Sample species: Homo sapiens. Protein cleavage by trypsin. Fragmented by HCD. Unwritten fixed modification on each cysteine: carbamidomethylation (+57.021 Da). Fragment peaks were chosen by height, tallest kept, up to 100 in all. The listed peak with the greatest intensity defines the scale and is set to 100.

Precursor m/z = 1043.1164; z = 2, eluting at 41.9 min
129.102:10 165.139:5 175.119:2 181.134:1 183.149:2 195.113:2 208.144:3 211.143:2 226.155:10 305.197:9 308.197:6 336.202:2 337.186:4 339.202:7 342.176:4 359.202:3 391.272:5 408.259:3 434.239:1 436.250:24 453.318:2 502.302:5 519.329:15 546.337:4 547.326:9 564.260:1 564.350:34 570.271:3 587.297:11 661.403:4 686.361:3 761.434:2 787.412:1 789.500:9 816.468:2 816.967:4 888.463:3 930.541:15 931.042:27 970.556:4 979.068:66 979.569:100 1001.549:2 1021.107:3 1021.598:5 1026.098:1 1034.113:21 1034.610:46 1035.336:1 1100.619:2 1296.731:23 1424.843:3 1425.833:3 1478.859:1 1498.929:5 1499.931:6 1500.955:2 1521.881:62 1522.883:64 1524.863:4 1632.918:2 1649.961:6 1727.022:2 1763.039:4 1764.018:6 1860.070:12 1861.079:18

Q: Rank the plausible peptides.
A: KPPLQPKPVVLTTVPMPSR, 0.99

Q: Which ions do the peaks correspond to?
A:
| m/z | ion |
|---|---|
| 175.119 | y1+ |
| 359.202 | y3+ |
| 587.297 | y5+ |
| 686.361 | y6+ |
| 787.412 | y7+ |
| 888.463 | y8+ |
| 1001.549 | y9+ |
| 1100.619 | y10+ |
| 1296.731 | y12+ |
| 1424.843 | y13+ |
| 1521.881 | y14+ |
| 761.434 | y14++ |
| 1649.961 | y15+ |
| 1763.039 | y16+ |
| 1860.070 | y17+ |
| 930.541 | y17++ |
| 979.068 | y18++ |
| 226.155 | b2+ |
| 564.350 | b5+ |
| 661.403 | b6+ |
| 789.500 | b7+ |
| 1498.929 | b14+ |
| 1727.022 | b16+ |
| 342.176 | y3-NH3+ |
| 570.271 | y5-NH3+ |
| 1632.918 | y15-NH3+ |
| 816.468 | y15-H2O++ |
| 816.967 | y15-NH3++ |
| 970.556 | y18-NH3++ |
| 208.144 | b2-H2O+ |
| 305.197 | b3-H2O+ |
| 546.337 | b5-H2O+ |
| 547.326 | b5-NH3+ |
| 1034.113 | prec-H2O++ |
| 1034.610 | prec-NH3++ |
| 183.149 | PL-CO internal |
| 195.113 | PP internal |
| 211.143 | PL internal |
| 308.197 | PPL internal |
| 339.202 | PLQ internal |
| 931.042 | y17++ 13C |
| 979.569 | y18++ 13C |
| 1499.931 | b14+ 13C |
| 1522.883 | y14+ 13C |
| 1861.079 | y17+ 13C |

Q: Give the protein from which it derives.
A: Cyclic AMP-dependent transcription factor ATF-6 beta (ATF6B, Q99941), residues 241 to 259.

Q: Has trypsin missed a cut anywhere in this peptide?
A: No missed sites.

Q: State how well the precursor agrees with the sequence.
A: The calculated value is m/z 1043.1163, and the resulting error is +0.1 ppm.